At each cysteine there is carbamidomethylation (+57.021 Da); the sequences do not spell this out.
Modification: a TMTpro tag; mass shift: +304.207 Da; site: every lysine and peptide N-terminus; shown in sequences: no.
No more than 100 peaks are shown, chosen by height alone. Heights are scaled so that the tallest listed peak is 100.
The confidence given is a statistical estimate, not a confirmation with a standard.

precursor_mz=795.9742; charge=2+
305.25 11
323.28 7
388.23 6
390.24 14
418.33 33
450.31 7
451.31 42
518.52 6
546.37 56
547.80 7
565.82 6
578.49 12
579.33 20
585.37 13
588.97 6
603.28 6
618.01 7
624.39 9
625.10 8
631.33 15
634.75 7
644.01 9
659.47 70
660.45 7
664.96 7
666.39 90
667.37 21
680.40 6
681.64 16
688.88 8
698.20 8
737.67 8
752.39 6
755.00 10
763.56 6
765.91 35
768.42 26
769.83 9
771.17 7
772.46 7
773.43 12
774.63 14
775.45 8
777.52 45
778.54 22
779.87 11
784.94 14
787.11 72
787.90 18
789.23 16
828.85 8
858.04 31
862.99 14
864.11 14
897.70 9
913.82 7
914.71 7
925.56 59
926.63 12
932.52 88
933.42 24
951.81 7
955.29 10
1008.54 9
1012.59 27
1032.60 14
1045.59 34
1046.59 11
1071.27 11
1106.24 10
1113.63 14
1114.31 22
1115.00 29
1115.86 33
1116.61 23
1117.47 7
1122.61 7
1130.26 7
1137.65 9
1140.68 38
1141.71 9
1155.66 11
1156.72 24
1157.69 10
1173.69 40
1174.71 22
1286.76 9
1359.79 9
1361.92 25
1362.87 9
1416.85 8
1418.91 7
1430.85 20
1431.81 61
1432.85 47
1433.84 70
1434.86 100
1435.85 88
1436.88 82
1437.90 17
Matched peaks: 390.24 [a1], 418.33 [b1], 451.31 [y1], 518.52 [a2], 546.37 [b2], 579.33 [y2], 659.47 [b3], 660.45 [b3 M+1], 666.39 [y3], 667.37 [y3 M+1], 787.11 [precursor-H2O²⁺], 925.56 [b5], 926.63 [b5 M+1], 932.52 [y5], 933.42 [y5 M+1], 1012.59 [b6], 1045.59 [y6], 1046.59 [y6 M+1], 1122.61 [b7-H2O], 1140.68 [b7], 1141.71 [b7 M+1], 1155.66 [y7-H2O], 1173.69 [y7], 1174.71 [y7 M+1]
Peptide call: LQLHESQK (prob. 95%)
Modified residues: only the fixed ones
Precursor mass error: -3.0 ppm
Backbone bonds with an ion: 6 of 7
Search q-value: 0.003

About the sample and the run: The sample originates from Homo sapiens. Sample details: strain: HEK293A; material: cells; extract: streptavidin pulldown of biotinylated proteins; multiplexed conditions: Galphaq(Q209L)-TurboID, Galphaq(wild type)-TurboID, TurboID-CaaX control. The protease here was trypsin. Instrument: Orbitrap Fusion; fragmentation: CID. The fragment scans are low resolution (about ±0.5 m/z).